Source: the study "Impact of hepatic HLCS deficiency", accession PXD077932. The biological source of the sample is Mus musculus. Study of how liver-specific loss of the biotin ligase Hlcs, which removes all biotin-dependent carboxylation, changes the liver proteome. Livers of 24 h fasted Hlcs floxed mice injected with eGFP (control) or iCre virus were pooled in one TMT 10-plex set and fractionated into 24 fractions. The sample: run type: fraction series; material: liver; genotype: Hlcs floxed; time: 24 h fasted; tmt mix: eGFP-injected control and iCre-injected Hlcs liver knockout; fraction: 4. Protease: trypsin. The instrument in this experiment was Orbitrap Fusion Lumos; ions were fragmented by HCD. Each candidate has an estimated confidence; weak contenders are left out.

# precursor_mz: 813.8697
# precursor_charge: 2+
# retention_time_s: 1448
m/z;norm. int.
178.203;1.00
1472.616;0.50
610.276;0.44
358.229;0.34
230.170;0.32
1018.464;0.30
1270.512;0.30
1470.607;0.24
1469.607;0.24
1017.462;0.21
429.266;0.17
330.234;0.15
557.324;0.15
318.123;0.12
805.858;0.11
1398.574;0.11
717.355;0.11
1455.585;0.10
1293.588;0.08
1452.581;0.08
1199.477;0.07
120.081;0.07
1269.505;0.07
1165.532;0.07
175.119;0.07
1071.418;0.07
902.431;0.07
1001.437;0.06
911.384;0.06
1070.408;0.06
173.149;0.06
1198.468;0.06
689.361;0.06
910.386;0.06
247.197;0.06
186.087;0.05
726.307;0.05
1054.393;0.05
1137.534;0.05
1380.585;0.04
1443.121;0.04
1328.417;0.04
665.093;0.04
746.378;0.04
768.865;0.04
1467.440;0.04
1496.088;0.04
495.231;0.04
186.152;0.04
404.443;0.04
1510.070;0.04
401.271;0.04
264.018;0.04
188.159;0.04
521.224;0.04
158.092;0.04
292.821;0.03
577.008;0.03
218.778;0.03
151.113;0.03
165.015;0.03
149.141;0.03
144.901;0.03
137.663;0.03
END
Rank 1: (tmt)-QAQC(cam)GQDFQC(cam)R
Est. probability: 0.99
Modified residues: a TMT 6/10/11-plex tag on the N-terminus, carbamidomethylation on C4 and carbamidomethylation on C10 | Chemical formula: C62[13C]4H104N21[15N]O22S2 | Precursor error: +0.4 ppm | Share of listed intensity explained: 39% | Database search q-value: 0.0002 | Protein: Complement component C8 alpha chain (C8a, Q8K182) | Position in protein: 93-103
Marked peaks: 120.081 immonium F, 158.092 y1-NH3, 175.119 y1, 230.170 tag ion, 318.123 y2-NH3, 330.234 a1, 358.229 b1, 401.271 a2, 429.266 b2, 557.324 b3, 610.276 y4, 689.361 a4, 717.355 b4, 902.431 b6, 910.386 y7, 911.384 y7 iso1, 1017.462 b7, 1070.408 y8, 1071.418 y8 iso1, 1198.468 y9, 1199.477 y9 iso1, 1269.505 y10